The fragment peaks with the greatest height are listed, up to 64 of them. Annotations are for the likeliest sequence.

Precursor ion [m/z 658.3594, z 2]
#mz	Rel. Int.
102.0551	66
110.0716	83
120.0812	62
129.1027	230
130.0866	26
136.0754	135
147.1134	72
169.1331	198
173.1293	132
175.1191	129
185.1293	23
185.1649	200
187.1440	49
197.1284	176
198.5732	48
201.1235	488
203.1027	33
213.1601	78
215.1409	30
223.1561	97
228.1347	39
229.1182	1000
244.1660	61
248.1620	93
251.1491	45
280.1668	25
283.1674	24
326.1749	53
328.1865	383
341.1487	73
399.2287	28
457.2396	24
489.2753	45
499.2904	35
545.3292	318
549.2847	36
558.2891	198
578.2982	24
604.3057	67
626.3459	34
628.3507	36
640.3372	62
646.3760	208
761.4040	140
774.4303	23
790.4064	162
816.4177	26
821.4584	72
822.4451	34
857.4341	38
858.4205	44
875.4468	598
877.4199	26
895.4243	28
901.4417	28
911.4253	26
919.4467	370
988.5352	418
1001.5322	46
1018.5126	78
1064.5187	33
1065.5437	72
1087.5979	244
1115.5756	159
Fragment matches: 229.1182 = b2 | 875.4468 = y8 | 201.1235 = a2 | 988.5352 = y9 | 328.1865 = b3 | 545.3292 = y5 | 1087.5979 = y10 | 129.1027 = y1-H2O | 646.3760 = y6 | 185.1649 = int VI-CO | 761.4040 = y7 | 248.1620 = y2 | 213.1601 = int VI | 147.1134 = y1 | 102.0551 = imm E | 858.4205 = y8-NH3 | 228.1347 = int IN | 857.4341 = y8-H2O | 130.0866 = y1-NH3
Candidate sequences:
#1 VEVINDTPTVTK [0.99]
PTMs: none; Precursor mass error: +0.9 ppm; Matched intensity: 59%; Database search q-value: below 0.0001; Source protein: DUF4185 domain-containing protein (SMACR_03342, A0A8S8ZEL7); Position in protein: 228-239; Taxon: Sordaria macrospora

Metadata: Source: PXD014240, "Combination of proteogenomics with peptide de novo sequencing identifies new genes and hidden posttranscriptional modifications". Sample organism: Sordaria macrospora. Experimental condition: strain: R19027 (wild type); genotype: wild type; genome: PRJNA391581; material: mycelium; time: 7 days; medium: BMM liquid medium; method: trypsin digestion, pH 8. Proteins were digested with trypsin.